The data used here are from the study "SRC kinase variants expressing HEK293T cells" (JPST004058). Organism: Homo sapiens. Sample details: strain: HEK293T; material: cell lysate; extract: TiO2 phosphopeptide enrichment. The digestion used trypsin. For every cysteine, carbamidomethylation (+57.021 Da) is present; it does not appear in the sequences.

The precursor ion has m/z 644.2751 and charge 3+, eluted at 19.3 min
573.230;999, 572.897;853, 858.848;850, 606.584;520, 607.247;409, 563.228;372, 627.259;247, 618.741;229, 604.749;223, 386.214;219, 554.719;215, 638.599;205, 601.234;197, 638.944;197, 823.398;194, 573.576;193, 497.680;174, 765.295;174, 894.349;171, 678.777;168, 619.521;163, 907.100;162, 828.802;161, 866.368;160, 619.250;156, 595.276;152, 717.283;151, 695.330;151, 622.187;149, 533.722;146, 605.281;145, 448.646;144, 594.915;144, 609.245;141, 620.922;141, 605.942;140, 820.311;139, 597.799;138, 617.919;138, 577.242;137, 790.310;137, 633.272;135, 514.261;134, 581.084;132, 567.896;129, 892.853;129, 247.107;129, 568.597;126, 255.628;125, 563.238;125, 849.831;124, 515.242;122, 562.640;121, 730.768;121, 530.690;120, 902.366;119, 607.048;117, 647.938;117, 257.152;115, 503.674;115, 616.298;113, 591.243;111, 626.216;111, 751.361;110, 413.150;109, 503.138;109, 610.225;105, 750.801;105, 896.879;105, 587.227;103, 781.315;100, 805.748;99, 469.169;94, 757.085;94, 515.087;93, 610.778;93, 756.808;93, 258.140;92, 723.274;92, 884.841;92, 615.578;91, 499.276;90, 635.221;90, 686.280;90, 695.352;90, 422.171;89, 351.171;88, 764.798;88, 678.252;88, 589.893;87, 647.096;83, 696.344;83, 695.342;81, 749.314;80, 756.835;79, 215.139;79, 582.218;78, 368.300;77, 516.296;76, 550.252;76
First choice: LTHFDHY[Phospho]NQYEQQK
Posterior probability: 0.99
Modified residues: phosphorylation on Y7
Elemental formula: C83H116N23O29P
Error: -0.6 ppm
Explained intensity: 36%
Backbone bonds with an ion: 9 of 13
Source protein: Chromodomain-helicase-DNA-binding protein 7 (CHD7, Q9P2D1)
Protein positions: 66-79
Taxon: Homo sapiens
Precursor neutral mass: 1929.803 Da
Order taken from the database: D5-H6, Y7-N8, Y10-E11
Annotated peaks: {"695.342": "y5", "823.398": "y6", "790.310": "y11++", "858.848": "y12++", "572.897": "y12+++", "606.584": "y13+++", "215.139": "b2", "499.276": "b4", "751.361": "b6", "554.719": "b8++", "618.741": "b9++", "764.798": "b11++", "892.853": "b13++", "258.140": "y2-NH3", "514.261": "y4-H2O", "515.242": "y4-NH3", "582.218": "y8-NH3++", "781.315": "y11-H2O++", "849.831": "y12-H2O++", "610.225": "b9-NH3++", "820.311": "b12-NH3++", "638.599": "precursor-NH3+++", "573.230": "y12+++ isotope"}